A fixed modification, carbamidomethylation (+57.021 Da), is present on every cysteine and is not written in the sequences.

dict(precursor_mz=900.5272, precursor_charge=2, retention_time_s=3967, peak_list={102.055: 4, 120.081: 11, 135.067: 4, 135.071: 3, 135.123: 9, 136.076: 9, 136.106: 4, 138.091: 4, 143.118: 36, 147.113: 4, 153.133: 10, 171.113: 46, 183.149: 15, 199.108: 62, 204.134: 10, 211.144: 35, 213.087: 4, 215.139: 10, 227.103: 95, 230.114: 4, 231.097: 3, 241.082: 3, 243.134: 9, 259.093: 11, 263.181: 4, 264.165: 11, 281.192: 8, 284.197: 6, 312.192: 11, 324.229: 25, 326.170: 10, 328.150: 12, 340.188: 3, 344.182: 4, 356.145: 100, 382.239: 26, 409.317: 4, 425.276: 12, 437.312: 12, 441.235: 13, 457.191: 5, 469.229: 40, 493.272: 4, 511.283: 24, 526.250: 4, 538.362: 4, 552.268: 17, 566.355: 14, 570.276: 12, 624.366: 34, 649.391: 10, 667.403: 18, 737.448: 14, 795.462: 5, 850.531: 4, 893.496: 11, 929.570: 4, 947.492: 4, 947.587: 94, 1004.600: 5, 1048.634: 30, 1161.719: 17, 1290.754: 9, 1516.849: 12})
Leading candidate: GLLPEELTPLILETQK[+6.0201]
ID confidence: 99%
Chemical formula: C76[13C]6H140N18O26 | Precursor error: +0.6 ppm | Matched intensity: 64% | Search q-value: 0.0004 | Source protein: Electron transfer flavoprotein subunit alpha, mitochondrial (Etfa, Q99LC5) | Location: 86-101 | Order not fixed by the main ion series: G1-L2, P4-E5
Peak labels: y1 (153.133) | y2 (281.192) | y3 (382.239) | y4 (511.283) | y5 (624.366) | y6 (737.448) | y7 (850.531) | y8 (947.587) | y9 (1048.634) | y10 (1161.719) | y11 (1290.754) | y13 (1516.849) | b2 (171.113) | b3 (284.197) | y1-H2O (135.123) | y1-NH3 (136.106) | y2-H2O (263.181) | y2-NH3 (264.165) | y4-H2O (493.272) | y8-H2O (929.570) | a2 (143.118) | internal LTP (312.192) | internal LLP (324.229) | internal ELT-H2O (326.170) | internal LPE (340.188) | internal ELT (344.182) | internal PEE (356.145) | internal LTPL (425.276) | internal PLIL (437.312) | internal ELTP (441.235) | internal LPEE (469.229) | internal PLILE (566.355) | internal PEELT (570.276) | internal PLILET (667.403) | imm. E (102.055)

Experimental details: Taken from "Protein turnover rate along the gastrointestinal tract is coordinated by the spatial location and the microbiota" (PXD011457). Sample origin: Mus musculus. Sample details: treatment: germ-free. Proteins were subjected to digestion with trypsin. The method of fragmentation was HCD.